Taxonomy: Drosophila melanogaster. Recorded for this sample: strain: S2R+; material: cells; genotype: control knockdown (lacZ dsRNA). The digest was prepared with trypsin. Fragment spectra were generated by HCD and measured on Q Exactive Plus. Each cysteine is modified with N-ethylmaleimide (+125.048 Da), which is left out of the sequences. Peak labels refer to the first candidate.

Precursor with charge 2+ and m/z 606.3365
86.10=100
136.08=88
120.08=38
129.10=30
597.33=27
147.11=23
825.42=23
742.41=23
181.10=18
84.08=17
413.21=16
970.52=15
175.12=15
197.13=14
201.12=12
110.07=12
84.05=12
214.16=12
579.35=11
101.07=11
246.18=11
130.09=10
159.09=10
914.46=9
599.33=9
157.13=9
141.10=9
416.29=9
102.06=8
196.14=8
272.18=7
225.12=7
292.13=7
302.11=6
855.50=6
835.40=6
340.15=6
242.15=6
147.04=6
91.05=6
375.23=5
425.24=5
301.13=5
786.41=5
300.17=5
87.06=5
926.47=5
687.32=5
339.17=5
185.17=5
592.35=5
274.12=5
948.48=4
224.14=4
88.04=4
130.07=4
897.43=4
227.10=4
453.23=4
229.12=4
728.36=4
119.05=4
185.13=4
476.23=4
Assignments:
mz,ion
147.11,y1 +K
246.18,y2 +V
416.29,y4 +GI
579.35,y5 +Y
742.41,y6 +Y
855.50,y7 +I
970.52,y8 +D
242.15,b2 +QL
129.10,y1-H2O
130.09,y1-NH3
224.14,b2-H2O
225.12,b2-NH3
339.17,b3-H2O
340.15,b3-NH3
453.23,b4-NH3
835.40,b7-H2O
948.48,b8-H2O
101.07,a1
214.16,a2
597.33,parent-H2O^2
201.12,int LD-CO
229.12,int LD
84.05,Q-NH3 immonium
84.08,K-NH3 immonium
86.10,L/I immonium
88.04,D immonium
136.08,Y immonium
Putative peptide: QLDIYYGIVK
Conf.: firm, 99%
Formula: C58H90N12O16
Theoretical neutral mass: 1210.6598 Da
Matched intensity: 60%
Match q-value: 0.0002
Neutral mass: 1210.658 Da